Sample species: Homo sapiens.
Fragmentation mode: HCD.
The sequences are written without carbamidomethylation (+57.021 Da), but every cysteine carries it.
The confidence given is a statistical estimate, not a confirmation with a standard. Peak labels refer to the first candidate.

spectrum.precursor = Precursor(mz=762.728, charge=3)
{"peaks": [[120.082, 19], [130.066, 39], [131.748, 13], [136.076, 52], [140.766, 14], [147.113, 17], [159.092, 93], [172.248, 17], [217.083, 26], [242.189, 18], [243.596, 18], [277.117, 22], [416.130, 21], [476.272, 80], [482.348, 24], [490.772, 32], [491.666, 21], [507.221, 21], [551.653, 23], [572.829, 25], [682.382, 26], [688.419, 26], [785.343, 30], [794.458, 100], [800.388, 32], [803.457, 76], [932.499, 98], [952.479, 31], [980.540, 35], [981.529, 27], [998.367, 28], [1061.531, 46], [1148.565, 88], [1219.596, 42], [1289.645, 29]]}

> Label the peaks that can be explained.
147.11 → y1 +K
476.27 → y4 +DTL
688.42 → y6 +LV
803.46 → y7 +D
932.50 → y8 +E
1061.53 → y9 +E
1148.57 → y10 +S
1219.60 → y11 +A
794.46 → b7
980.54 → b8 +W
490.77 → b8²⁺
242.19 → y2-H2O
217.08 → int SE
136.08 → Y immonium
159.09 → W immonium

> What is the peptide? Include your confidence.
1. YGPIHILWSASEEDLVDTLK - 99%

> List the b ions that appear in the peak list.
b7 and b8.